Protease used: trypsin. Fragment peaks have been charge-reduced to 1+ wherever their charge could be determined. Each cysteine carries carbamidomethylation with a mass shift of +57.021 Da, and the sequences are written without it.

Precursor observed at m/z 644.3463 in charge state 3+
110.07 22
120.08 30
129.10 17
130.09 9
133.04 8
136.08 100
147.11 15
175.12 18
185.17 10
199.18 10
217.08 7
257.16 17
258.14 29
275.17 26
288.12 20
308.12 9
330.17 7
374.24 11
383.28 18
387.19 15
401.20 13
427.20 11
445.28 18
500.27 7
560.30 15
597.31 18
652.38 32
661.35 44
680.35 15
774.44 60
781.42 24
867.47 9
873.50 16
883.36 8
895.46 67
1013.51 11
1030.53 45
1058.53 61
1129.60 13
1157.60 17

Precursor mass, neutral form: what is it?
The m/z less the proton mass (1.00728), all multiplied by 3, is 1930.017 Da.

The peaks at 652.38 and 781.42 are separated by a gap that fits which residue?
Observed difference: 129.04. Matching residue: glutamate (E). Residue mass: 129.04.

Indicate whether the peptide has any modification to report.
Yes. On the peptide: deamidation on N6.

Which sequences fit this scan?
LLRPGN(deam)ENYVITDAVQK, probability 0.95

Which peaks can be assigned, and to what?
136.08 -> Imm-Y, 895.46 -> b8, 1058.53 -> b9, 774.44 -> y7, 1030.53 -> a9, 661.35 -> y6, 652.38 -> b6, 258.14 -> y2-NH3, 275.17 -> y2, 781.42 -> b7, 288.12 -> int(TDA), 383.28 -> b3, 445.28 -> y4, 257.16 -> y2-H2O, 1157.60 -> b10, 129.10 -> y1-H2O, 873.50 -> y8, 387.19 -> int(TDAV), 147.11 -> y1, 560.30 -> y5, 401.20 -> int(ITDA), 1129.60 -> a10, 374.24 -> y3, 199.18 -> a2, 867.47 -> a8, 130.09 -> y1-NH3, 330.17 -> int(ITD), 217.08 -> int(TD)